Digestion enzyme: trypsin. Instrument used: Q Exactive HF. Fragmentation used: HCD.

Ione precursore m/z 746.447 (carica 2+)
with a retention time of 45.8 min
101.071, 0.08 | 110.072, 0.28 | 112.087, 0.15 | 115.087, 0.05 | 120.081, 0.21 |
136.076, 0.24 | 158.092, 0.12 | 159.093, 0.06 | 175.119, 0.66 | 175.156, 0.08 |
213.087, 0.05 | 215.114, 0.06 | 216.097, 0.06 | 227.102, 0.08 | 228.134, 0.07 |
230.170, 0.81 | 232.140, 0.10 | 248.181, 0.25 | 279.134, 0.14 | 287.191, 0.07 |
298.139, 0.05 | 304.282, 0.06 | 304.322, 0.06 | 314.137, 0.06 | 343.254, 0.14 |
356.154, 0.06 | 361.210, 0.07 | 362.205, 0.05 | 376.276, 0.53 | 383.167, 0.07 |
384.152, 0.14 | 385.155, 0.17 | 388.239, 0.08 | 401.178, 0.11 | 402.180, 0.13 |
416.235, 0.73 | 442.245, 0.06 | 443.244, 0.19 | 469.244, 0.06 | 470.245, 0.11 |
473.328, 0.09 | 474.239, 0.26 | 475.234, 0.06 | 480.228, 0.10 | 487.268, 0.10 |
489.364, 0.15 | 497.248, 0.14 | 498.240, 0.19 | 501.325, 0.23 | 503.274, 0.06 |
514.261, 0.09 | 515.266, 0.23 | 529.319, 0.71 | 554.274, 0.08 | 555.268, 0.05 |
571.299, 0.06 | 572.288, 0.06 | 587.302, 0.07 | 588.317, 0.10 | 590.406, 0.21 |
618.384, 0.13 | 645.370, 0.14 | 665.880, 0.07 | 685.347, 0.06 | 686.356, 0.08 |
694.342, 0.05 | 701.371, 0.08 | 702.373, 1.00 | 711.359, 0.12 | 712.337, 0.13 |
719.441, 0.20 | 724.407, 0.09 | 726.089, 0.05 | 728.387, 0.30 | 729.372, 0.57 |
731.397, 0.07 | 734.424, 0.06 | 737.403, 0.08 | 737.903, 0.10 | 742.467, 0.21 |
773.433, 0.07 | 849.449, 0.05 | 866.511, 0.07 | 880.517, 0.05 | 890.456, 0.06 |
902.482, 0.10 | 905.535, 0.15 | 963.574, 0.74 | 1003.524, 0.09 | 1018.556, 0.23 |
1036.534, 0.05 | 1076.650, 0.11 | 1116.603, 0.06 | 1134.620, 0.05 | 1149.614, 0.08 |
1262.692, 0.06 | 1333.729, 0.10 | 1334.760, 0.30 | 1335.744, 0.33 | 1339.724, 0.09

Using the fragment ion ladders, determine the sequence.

Taking the precursor at m/z 746.447 with its charge of 2+, we get a neutral mass of 1490.879 Da.

Stepping through the y ions from the C-terminus, beginning from water plus a proton (19.018):
y1 376.276: +357.258 = K(+229.16)
y2 489.364: +113.088 = L/I
y3 590.406: +101.042 = T
y4 719.441: +129.035 = E
y5 866.511: +147.070 = F
y6 963.574: +97.063 = P
y7 1076.650: +113.076 = L/I
Going from the last y ion to the whole peptide (MH+): 415.24 = a gap (could be W, or A + D, or E + G, after taking off the terminal +229.16, in either order)

Reading from the N-terminal end, the b series starts at a proton (1.007):
b1 287.191: +286.184 = G with the terminal +229.16
b2 416.235: +129.044 = E
b3 529.319: +113.084 = L/I
b5 773.433: +244.114 = a gap (could be F + P, or L/I + M, in either order)
b6 902.482: +129.049 = E
b7 1003.524: +101.042 = T
b8 1116.603: +113.079 = L/I
Interval from the last b ion to the full peptide (MH+ less H2O): 357.27 = K(+229.16)

The spectrum is assigned to (+229.16)-GEIPFETLK(+229.16), calculated mass 1490.875 Da. The mass differences alone cannot distinguish L from I.

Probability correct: 99%
Explained peaks: cleaved tag at 230.170 | y6 at 963.574 | b2 at 416.235 | b3 at 529.319 | y1 at 376.276 | a3 at 501.325 | y3 at 590.406 | F immonium at 120.081 | y4 at 719.441 | y2 at 489.364 | y7 at 1076.650 | b6 at 902.482 | b7 at 1003.524 | a2 at 388.239 | b1 at 287.191 | b5 at 773.433 | y5 at 866.511 | b8 at 1116.603